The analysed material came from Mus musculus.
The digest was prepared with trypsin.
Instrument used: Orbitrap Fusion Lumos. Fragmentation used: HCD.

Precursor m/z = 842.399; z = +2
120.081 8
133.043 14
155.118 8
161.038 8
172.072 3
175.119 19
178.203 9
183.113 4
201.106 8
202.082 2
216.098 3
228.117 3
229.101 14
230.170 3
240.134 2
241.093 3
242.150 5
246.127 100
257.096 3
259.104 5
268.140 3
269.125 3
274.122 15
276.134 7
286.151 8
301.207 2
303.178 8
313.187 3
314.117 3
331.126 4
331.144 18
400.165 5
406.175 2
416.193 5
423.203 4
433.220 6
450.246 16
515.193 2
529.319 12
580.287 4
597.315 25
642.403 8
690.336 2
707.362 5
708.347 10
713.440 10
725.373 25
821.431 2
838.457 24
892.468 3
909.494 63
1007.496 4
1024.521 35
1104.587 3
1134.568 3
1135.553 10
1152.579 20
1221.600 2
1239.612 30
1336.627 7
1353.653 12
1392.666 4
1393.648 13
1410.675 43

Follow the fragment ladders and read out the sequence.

Precursor record: m/z 842.399 | charge 2+ | neutral mass 1682.783 Da.

y ladder as read from the C-terminus, with water plus a proton (19.018) as the base:
y1 175.119: +156.101 = R
y2 303.178: +128.059 = Q
y3 450.246: +147.068 = F
y4 597.315: +147.069 = F
y5 725.373: +128.058 = Q
y6 838.457: +113.084 = L/I
y7 909.494: +71.037 = A
y8 1024.521: +115.027 = D
y9 1152.579: +128.058 = Q
y10 1239.612: +87.033 = S
y11 1353.653: +114.041 = N
y12 1410.675: +57.022 = G
From the end of the y ladder to the whole peptide (MH+): 273.12 = possibly C(+57.02) + L/I, or S + W

b ions, from the N-terminus, starting at a proton (1.007):
b2 274.122: +273.115 = possibly C(+57.02) + L/I, or S + W
b3 331.144: +57.022 = G

Together the steps give {273.115}GNSQDALQFFQR, with each open stretch written as its mass. Leu and Ile weigh the same, so both are written L.

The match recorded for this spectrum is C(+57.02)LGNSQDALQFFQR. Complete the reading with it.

273.115 = C(+57.02)L (calculated 273.115)
Peptide mass: 1682.783 Da (calculated).

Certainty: almost certain
Labelled peaks: 246.127 = a2, 909.494 = y7, 1410.675 = y12, 1024.521 = y8, 1239.612 = y10, 725.373 = y5, 597.315 = y4, 838.457 = y6, 1152.579 = y9, 175.119 = y1, 331.144 = b3, 450.246 = y3, 274.122 = b2, 133.043 = a1, 1393.648 = y12-NH3, 1353.653 = y11, 1135.553 = y9-NH3, 708.347 = y5-NH3, 303.178 = y2, 286.151 = y2-NH3, 120.081 = immonium F, 1336.627 = y11-NH3, 276.134 = internal QF, 433.220 = y3-NH3, 259.104 = internal GNS, 242.150 = internal LQ, 580.287 = y4-NH3, 331.126 = internal SQD, 423.203 = internal QFF, 1007.496 = y8-NH3, 1392.666 = y12-H2O, 216.098 = internal SQ, 892.468 = y7-NH3, 313.187 = internal ALQ, 1134.568 = y9-H2O, 241.093 = internal GNS-H2O, 172.072 = internal GN, 202.082 = internal NS, 1221.600 = y10-H2O, 515.193 = b5-NH3, 821.431 = y6-NH3